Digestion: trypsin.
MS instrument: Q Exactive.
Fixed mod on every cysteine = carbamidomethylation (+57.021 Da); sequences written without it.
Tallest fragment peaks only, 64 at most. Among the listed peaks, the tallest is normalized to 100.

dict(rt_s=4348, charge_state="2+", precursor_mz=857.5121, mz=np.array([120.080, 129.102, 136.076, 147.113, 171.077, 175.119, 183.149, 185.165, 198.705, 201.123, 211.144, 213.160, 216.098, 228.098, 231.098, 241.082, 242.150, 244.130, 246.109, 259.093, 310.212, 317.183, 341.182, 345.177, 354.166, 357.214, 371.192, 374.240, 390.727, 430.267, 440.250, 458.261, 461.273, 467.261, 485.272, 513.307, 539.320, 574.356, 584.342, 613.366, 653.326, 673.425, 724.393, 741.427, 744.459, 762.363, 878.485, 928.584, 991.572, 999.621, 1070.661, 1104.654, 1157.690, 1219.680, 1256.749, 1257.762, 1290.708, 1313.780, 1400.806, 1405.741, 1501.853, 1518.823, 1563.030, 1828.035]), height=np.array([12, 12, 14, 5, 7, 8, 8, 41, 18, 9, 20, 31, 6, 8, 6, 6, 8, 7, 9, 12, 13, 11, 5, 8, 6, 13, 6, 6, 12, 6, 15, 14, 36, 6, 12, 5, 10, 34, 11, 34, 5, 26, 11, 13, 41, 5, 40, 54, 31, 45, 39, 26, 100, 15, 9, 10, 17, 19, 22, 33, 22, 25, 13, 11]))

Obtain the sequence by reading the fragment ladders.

Precursor (2+) at m/z 857.5121: neutral mass 1713.010 Da.

y ladder as read from the C-terminus, with water plus a proton (19.018) as the base:
y1 147.113: +128.095 = K
y3 374.240: +227.127 = possibly A + R, or L/I + N, or Q + V (order not shown)
y4 461.273: +87.033 = S
y5 574.356: +113.083 = L/I
y6 673.425: +99.069 = V
y7 744.459: +71.034 = A
y9 928.584: +184.125 = possibly A + L/I (order not shown)
y10 999.621: +71.037 = A
y11 1070.661: +71.040 = A
y12 1157.690: +87.029 = S
y13 1256.749: +99.059 = V
y14 1313.780: +57.031 = G
y15 1400.806: +87.026 = S
y16 1501.853: +101.047 = T
Remainder from the last y ion to MH+: 212.16 = possibly L/I + V (order not shown)

b-ion series, N-terminus onward, starting at 1.007 (a proton):
b2 213.160: +212.153 = possibly L/I + V (order not shown)
b ion 458.261: +245.101 = possibly M + N (order not shown)

The steps fix <212.153>TSGVSAA<184.125>AVLS<227.127>K, where a mass stands for residues that they leave open. Each L may be isoleucine.

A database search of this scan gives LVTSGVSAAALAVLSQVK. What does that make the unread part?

LV weighs 212.152, for the gap of 212.153.
AL weighs 184.121, for the gap of 184.125.
QV weighs 227.127, for the gap of 227.127.
The whole peptide comes to 1713.004 Da, against 1713.010 measured.

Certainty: 0.99
Peak identities: {"y1": 147.113, "y3": 374.240, "y4": 461.273, "y5": 574.356, "y6": 673.425, "y7": 744.459, "y9": 928.584, "y10": 999.621, "y11": 1070.661, "y12": 1157.690, "y13": 1256.749, "y14": 1313.780, "y15": 1400.806, "y16": 1501.853, "b2": 213.160, "b5": 458.261, "y1-H2O": 129.102, "y3-NH3": 357.214, "b5-H2O": 440.250, "b6-H2O": 539.320, "a2": 185.165, "a5": 430.267, "internal VT": 201.123, "internal SQ": 216.098, "internal TSG-H2O": 228.098, "internal SGV": 244.130, "internal TSG": 246.109, "internal VTSG": 345.177, "y13 isotope": 1257.762}
Probably co-isolated: EELQNMPLVLDADILHQPELVR, charge 3, m/z 858.12; its peaks: y1 175.119, b2 259.093, y5 613.366, y6 741.427, y7 878.485, y8 991.572, y9 1104.654, y10 1219.680, y11 1290.708, y12 1405.741, y13 1518.823, y16 1828.035